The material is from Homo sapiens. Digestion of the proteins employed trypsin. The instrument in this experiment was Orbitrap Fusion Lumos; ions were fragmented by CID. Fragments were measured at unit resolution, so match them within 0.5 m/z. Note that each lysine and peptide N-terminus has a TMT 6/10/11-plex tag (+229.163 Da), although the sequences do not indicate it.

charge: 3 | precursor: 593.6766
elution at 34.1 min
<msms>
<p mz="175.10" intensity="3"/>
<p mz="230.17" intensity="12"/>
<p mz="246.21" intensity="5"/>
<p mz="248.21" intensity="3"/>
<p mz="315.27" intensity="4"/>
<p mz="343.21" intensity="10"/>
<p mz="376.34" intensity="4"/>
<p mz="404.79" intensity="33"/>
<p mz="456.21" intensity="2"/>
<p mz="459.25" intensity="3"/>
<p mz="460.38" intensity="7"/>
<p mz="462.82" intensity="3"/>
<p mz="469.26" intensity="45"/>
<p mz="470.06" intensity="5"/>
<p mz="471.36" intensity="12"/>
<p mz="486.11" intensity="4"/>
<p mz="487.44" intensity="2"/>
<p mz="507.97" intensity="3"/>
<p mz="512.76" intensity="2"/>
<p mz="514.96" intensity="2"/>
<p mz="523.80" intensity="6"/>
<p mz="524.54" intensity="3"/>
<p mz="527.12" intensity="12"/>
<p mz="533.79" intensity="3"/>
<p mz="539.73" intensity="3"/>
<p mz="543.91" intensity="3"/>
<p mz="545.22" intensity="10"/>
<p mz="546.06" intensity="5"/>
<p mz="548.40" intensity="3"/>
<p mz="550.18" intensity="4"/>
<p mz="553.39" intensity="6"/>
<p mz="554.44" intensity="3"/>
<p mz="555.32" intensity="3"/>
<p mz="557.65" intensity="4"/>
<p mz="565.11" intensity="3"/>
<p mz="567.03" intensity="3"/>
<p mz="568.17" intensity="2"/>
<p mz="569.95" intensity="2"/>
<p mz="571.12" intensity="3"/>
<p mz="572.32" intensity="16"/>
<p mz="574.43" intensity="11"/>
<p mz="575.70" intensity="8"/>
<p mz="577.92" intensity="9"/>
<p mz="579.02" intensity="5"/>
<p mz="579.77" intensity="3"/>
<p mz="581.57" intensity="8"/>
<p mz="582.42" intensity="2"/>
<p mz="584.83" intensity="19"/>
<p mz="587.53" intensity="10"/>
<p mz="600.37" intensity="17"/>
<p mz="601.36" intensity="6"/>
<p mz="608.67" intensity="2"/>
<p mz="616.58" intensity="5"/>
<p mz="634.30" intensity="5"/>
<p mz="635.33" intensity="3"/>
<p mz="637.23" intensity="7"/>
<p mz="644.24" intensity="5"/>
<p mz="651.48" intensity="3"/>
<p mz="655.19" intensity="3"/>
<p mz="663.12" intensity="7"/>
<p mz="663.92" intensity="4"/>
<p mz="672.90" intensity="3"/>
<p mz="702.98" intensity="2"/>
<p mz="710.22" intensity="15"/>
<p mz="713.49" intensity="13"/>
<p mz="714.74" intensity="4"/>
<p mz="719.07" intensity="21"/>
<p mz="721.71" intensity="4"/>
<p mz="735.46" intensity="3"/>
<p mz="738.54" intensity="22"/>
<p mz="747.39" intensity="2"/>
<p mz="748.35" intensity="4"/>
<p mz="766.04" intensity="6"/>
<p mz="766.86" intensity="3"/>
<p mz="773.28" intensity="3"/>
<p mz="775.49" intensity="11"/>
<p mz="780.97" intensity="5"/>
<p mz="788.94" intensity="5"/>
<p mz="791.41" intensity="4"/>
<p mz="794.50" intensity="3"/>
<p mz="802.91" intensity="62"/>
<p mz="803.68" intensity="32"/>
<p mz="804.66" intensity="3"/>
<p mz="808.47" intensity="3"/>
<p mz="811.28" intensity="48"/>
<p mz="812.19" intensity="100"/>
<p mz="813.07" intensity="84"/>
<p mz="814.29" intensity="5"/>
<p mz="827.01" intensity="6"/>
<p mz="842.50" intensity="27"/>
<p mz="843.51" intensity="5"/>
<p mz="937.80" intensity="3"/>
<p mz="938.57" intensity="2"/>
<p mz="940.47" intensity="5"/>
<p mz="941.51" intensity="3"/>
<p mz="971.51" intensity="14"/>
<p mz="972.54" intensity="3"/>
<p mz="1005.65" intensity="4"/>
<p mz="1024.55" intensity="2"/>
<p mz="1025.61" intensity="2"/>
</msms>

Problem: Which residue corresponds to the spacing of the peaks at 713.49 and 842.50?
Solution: Observed difference: 129.01. Matching residue: glutamate (E). Residue mass: 129.04.

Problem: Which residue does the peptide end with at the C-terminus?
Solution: Arginine (R).

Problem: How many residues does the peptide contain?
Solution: 10 residues.

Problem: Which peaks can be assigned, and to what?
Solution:
m/z 175.10: y1+ +R
m/z 808.47: y4+ +FKE
m/z 404.79: y4++
m/z 469.26: y5++ +E
m/z 533.79: y6++ +E
m/z 719.07: y9++ +QEI
m/z 343.21: b1+ +L
m/z 471.36: b2+ +Q
m/z 600.37: b3+ +E
m/z 713.49: b4+ +I
m/z 842.50: b5+ +E
m/z 971.51: b6+ +E
m/z 738.54: b8++ +FK
m/z 802.91: b9++ +E
m/z 581.57: y7-H2O++
m/z 315.27: a1+
m/z 572.32: a3+
m/z 601.36: b3+ iso1
m/z 843.51: b5+ iso1
m/z 972.54: b6+ iso1

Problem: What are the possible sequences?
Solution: LQEIEEFKER
Confidence: very high

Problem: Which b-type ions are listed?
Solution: b1, b2, b3, b4, b5, b6, b8 and b9.

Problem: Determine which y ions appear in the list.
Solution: y1, y4, y5, y6 and y9.

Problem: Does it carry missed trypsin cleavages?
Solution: Cleavage was missed after K8, for a total of 1.